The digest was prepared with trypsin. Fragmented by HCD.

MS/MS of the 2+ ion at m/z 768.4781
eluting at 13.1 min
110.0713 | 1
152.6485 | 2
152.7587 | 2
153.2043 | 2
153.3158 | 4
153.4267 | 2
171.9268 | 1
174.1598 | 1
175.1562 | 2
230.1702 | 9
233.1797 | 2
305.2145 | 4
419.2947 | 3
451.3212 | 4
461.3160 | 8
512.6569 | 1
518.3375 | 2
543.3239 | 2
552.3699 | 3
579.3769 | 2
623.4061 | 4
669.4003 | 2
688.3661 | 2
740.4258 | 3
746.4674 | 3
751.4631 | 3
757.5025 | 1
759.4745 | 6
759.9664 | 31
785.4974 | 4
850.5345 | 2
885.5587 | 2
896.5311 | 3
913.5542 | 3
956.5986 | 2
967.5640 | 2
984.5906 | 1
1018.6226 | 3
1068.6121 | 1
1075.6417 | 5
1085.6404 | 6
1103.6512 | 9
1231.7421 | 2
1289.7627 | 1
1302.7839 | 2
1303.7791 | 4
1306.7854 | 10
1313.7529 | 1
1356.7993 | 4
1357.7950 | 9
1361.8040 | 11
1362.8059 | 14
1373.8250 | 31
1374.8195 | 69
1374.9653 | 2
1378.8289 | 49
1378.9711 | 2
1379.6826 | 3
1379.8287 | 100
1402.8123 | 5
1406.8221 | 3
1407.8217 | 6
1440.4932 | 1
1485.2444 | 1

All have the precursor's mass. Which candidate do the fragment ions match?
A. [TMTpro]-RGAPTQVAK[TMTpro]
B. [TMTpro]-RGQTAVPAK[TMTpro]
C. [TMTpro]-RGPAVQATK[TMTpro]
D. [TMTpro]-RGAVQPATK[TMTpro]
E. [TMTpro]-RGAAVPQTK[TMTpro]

[TMTpro]-RGPAVQATK[TMTpro], candidate C. The counts of b and y ions that match are 8 for A, 7 for B, 14 for C, 11 for D and 10 for E.

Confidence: firm
Identified fragments: y1+ at 451.32 | y2+ at 552.37 | y3+ at 623.41 | y4+ at 751.46 | y5+ at 850.53 | y7+ at 1018.62 | y8+ at 1075.64 | b1+ at 461.32 | b2+ at 518.34 | b5+ at 785.50 | b6+ at 913.55 | b7+ at 984.59 | b8+ at 1085.64 | b8++ at 543.32 | b4-NH3+ at 669.40 | b6-NH3+ at 896.53 | b7-NH3+ at 967.56 | b8-NH3+ at 1068.61 | a5+ at 757.50 | a6+ at 885.56 | a7+ at 956.60 | precursor-H2O++ at 759.47 | precursor-NH3++ at 759.97 | cleaved tag at 305.21